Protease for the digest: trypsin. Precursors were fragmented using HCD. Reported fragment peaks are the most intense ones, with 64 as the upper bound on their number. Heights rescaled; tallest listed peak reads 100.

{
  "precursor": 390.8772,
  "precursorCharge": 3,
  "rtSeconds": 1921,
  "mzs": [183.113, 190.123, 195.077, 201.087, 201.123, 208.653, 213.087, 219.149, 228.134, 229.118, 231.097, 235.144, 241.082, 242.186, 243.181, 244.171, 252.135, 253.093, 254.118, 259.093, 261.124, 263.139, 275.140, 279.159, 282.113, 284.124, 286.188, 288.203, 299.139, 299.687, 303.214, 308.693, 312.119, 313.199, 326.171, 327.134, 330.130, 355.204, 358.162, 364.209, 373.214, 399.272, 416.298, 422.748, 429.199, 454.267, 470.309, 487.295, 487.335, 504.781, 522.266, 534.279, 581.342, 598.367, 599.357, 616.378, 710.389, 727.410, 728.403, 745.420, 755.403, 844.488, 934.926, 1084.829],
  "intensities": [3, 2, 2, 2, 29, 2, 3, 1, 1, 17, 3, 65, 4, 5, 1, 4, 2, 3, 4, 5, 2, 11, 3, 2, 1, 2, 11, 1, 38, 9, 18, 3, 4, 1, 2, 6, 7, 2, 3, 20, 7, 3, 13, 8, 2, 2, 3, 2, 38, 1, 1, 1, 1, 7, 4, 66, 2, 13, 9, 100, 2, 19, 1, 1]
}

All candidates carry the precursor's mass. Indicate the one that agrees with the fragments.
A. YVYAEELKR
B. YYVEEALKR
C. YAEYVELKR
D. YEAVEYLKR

YYVEEALKR, option B. Counting the matched b and y ions gives 6 for A, 12 for B, 3 for C and 3 for D.

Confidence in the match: 99%
Peak identities: 303.214 y2, 416.298 y3, 208.653 y3++, 487.335 y4, 244.171 y4++, 616.378 y5, 308.693 y5++, 745.420 y6, 373.214 y6++, 844.488 y7, 422.748 y7++, 327.134 b2, 286.188 y2-NH3, 399.272 y3-NH3, 470.309 y4-NH3, 598.367 y5-H2O, 599.357 y5-NH3, 299.687 y5-H2O++, 727.410 y6-H2O, 364.209 y6-H2O++, 299.139 a2, 201.087 internal EA, 201.123 internal VE-CO, 229.118 internal VE, 231.097 internal EE-CO, 235.144 internal YV-CO, 241.082 internal EE-H2O, 242.186 internal LK, 259.093 internal EE, 263.139 internal YV, 312.119 internal EEA-H2O, 330.130 internal EEA, 358.162 internal VEE, 429.199 internal VEEA